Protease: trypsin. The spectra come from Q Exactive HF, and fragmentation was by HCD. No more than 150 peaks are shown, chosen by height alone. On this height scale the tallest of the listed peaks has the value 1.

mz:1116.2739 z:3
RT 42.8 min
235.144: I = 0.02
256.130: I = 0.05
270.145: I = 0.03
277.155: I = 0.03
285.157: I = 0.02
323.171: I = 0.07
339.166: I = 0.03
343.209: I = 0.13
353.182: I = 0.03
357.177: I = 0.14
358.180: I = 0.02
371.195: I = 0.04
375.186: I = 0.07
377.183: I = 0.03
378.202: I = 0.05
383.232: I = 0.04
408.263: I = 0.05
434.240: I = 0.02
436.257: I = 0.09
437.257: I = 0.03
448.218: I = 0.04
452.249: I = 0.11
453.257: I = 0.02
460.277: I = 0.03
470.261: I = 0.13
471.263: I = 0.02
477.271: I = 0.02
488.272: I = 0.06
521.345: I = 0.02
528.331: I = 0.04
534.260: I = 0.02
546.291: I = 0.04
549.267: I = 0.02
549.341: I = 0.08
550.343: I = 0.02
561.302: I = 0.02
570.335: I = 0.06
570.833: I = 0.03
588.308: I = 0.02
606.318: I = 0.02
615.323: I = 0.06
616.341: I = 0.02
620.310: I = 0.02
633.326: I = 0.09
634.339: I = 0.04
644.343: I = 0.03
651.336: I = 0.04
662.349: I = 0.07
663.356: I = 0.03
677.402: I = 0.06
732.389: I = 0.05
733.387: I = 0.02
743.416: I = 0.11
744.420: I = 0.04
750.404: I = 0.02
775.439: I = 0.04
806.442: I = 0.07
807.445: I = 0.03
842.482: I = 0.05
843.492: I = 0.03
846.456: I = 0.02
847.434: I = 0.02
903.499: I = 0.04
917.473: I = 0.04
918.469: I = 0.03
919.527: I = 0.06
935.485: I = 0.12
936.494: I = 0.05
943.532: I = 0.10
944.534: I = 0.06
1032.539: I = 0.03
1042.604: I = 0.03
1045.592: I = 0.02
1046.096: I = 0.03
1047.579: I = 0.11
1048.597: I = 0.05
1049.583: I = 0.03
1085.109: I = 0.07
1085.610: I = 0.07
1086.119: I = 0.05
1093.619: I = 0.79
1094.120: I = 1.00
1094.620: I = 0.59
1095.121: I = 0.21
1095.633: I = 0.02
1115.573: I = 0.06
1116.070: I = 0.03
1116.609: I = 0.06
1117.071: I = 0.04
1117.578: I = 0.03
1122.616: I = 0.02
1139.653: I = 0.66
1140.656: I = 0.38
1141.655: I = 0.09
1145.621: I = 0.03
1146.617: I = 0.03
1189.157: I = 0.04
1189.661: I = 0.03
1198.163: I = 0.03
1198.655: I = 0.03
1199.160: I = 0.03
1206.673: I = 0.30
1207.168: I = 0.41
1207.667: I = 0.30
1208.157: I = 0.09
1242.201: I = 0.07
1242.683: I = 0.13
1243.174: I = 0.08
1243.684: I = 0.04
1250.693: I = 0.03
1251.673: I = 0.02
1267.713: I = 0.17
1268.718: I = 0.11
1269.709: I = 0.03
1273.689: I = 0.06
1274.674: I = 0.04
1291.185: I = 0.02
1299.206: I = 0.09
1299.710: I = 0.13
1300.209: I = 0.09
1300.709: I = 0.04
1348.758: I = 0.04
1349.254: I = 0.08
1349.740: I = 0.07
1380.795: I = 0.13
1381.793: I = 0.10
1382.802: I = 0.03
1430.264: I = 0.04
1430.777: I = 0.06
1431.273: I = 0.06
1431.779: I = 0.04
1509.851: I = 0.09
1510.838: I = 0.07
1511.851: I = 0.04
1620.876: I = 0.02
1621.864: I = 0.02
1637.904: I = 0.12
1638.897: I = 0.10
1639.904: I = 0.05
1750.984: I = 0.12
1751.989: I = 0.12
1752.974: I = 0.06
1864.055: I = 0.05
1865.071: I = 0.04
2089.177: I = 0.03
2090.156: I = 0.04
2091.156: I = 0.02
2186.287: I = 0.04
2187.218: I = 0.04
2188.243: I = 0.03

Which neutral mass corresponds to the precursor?
Result 3345.800 Da; calc: (m/z − 1.00728) × 3.

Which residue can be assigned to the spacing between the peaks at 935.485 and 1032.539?
The spacing of 97.054 matches proline (P), whose residue mass is 97.053.

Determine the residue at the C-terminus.
Arginine, symbol R.

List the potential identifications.
SSVTLYVNAPEPPQILQELQPVTVQSGKPAR (secure, 99%)

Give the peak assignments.
- y3, 343.209
- y5, 528.331
- y7, 743.416
- y8, 842.482
- y9, 943.532
- y10, 1042.604
- y11, 1139.653
- y11 2+, 570.335
- y12, 1267.713
- y13, 1380.795
- y14, 1509.851
- y15, 1637.904
- y16, 1750.984
- y17, 1864.055
- y19, 2089.177
- y20 2+, 1093.619
- y22 2+, 1206.673
- y24 2+, 1299.206
- y26 2+, 1430.264
- b4, 375.186
- b5, 488.272
- b6, 651.336
- b7, 750.404
- b9, 935.485
- b10, 1032.539
- y11-NH3, 1122.616
- y12-NH3, 1250.693
- y15-NH3, 1620.876
- y20-NH3 2+, 1085.109
- y22-NH3 2+, 1198.163
- y30-NH3 2+, 1621.864
- b3-H2O, 256.130
- b4-H2O, 357.177
- b5-H2O, 470.261
- b6-H2O, 633.326
- b7-H2O, 732.389
- b9-H2O, 917.473
- a5, 460.277
- int. LY, 277.155
- int. VNA, 285.157
- int. PPQ, 323.171
- int. LQE-H2O, 353.182
- int. LQE, 371.195
- int. YVN, 377.183
- int. TLY, 378.202
- int. PPQI, 436.257
- int. YVNA, 448.218
- int. VTLY, 477.271
- int. PEPPQ, 549.267
- int. PPQIL, 549.341
- int. PEPPQI, 662.349
- int. PPQILQ, 677.402
- b4-H2O isotope, 358.180
- int. PPQI isotope, 437.257
- b5-H2O isotope, 471.263
- int. PPQIL isotope, 550.343
- y11 2+ isotope, 570.833
- int. PEPPQI isotope, 663.356
- b7-H2O isotope, 733.387
- y7 isotope, 744.420
- y8 isotope, 843.492
- b9-H2O isotope, 918.469
- b9 isotope, 936.494
- y9 isotope, 944.534
- y20-NH3 2+ isotope, 1085.610
- y20-NH3 2+ 2nd isotope, 1086.119
- y20 2+ isotope, 1094.120
- y20 2+ 2nd isotope, 1094.620
- y20 2+ 3rd isotope, 1095.121
- y11 isotope, 1140.656
- y11 2nd isotope, 1141.655
- y22-NH3 2+ isotope, 1198.655
- y22-NH3 2+ 2nd isotope, 1199.160
- y22 2+ isotope, 1207.168
- y22 2+ 2nd isotope, 1207.667
- y12 isotope, 1268.718
- y24 2+ isotope, 1299.710
- y24 2+ 2nd isotope, 1300.209
- y24 2+ 3rd isotope, 1300.709
- y13 isotope, 1381.793
- y13 2nd isotope, 1382.802
- y26 2+ isotope, 1430.777
- y26 2+ 2nd isotope, 1431.273
- y26 2+ 3rd isotope, 1431.779
- y15 isotope, 1638.897
- y15 2nd isotope, 1639.904
- y16 isotope, 1751.989
- y17 isotope, 1865.071

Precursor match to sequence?
The m/z should be 1116.2717 in theory, so the error is +2.0 ppm.

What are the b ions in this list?
b4, b5, b6, b7, b9 and b10.

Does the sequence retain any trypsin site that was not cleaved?
No site was missed.

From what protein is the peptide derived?
Titin (A0A8D0P1X1), residues 3177 to 3207 (other genes whose proteins hold it: 37).